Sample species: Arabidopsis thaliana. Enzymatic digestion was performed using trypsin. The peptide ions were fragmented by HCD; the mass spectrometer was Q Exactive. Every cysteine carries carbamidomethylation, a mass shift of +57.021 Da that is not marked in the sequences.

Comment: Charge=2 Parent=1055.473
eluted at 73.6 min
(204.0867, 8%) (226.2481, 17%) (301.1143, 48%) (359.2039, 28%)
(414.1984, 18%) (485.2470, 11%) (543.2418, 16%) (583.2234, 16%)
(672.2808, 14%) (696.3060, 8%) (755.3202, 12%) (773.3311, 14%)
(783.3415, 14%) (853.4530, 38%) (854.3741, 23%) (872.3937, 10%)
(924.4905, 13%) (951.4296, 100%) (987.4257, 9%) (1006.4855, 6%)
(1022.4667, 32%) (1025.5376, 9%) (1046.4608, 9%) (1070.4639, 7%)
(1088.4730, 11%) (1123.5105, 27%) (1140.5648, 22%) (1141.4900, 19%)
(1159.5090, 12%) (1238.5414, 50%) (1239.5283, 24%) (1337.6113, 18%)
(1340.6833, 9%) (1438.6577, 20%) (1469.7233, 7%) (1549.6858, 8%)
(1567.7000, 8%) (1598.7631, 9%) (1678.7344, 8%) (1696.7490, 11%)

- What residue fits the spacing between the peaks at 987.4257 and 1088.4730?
  The residue mass of threonine (T) is 101.0477, which matches the gap of 101.0473.

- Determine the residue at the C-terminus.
  R = arginine.

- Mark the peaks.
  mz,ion
359.2039,y3 +PSR
583.2234,y5 +GS(ph)
696.3060,y6 +L
783.3415,y7 +S
854.3741,y8 +A
951.4296,y9 +P
1022.4667,y10 +A
1123.5105,y11 +T
1238.5414,y12 +D
1337.6113,y13 +V
1438.6577,y14 +T
1567.7000,y15 +E
1696.7490,y16 +E
301.1143,b3 +DGQ
414.1984,b4 +I
543.2418,b5 +E
672.2808,b6 +E
773.3311,b7 +T
872.3937,b8 +V
987.4257,b9 +D
1088.4730,b10 +T
1159.5090,b11 +A
485.2470,y5-H3PO4
853.4530,y9-H3PO4
924.4905,y10-H3PO4
1025.5376,y11-H3PO4
1140.5648,y12-H3PO4
1340.6833,y14-H3PO4
1469.7233,y15-H3PO4
1549.6858,y15-H2O
1598.7631,y16-H3PO4
1678.7344,y16-H2O
755.3202,b7-H2O
1070.4639,b10-H2O
1239.5283,b12-NH3
1006.4855,precursor-H3PO4(2+)
1046.4608,precursor-H2O(2+)

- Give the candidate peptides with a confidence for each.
  DGQIEETVDTAPASLGS(ph)PSR
Match confidence: secure
Next best: nothing close

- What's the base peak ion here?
  m/z 951.4296 is y9: the last 9 residues (PASLGSPSR), charge 1+.

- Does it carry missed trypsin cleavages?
  Count: 0.